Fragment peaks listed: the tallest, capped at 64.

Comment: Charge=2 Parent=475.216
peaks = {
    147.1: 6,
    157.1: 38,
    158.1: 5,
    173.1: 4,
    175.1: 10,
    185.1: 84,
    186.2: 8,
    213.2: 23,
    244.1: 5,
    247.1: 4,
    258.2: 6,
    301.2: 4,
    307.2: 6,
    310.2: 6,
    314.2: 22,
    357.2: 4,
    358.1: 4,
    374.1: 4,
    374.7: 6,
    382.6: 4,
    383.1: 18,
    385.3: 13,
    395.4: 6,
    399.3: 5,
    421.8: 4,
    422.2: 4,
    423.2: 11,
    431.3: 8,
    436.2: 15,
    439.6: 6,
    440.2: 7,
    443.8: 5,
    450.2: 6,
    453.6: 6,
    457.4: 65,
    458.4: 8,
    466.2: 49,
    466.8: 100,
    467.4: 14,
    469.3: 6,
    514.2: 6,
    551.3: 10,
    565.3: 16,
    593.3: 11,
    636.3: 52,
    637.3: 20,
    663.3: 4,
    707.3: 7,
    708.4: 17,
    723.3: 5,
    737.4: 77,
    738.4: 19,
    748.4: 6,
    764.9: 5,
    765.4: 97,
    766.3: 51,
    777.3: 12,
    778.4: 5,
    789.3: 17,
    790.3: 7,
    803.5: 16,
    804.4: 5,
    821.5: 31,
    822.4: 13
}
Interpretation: ALEAEEC(cam)K 0.99
Mods: carbamidomethylation on C7 | Formula: C38H64N10O16S | Explained intensity: 47% | Bonds covered: 6 of 7 | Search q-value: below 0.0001 | Source protein: Acetyl-coenzyme A synthetase (AB1Y20_011874, A0AB34IKA5) | Location: 203-210 | Species: Prymnesium parvum | Order taken from the database: A1-L2
Explained peaks:
147.1 → y(1)
307.2 → y(2)
436.2 → y(3)
565.3 → y(4)
636.3 → y(5)
765.4 → y(6)
383.1 → y(6) 2+
185.1 → b(2)
314.2 → b(3)
385.3 → b(4)
514.2 → b(5)
803.5 → b(7)
748.4 → y(6)-NH3
157.1 → a(2)
357.2 → a(4)
466.2 → prec-H2O 2+
637.3 → y(5) isotope
766.3 → y(6) isotope
804.4 → b(7) isotope

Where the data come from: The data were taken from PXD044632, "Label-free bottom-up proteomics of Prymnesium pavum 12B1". The sample is from Prymnesium parvum. Sample conditions: strain: 12B1; material: lyophilized cell pellet; extract: tryptic peptides (urea/SDS lysate). Protease for the digest: trypsin. The mass spectrometer used was Orbitrap Fusion, with CID as the fragmentation method. The fragment scans are low resolution (about ±0.5 m/z).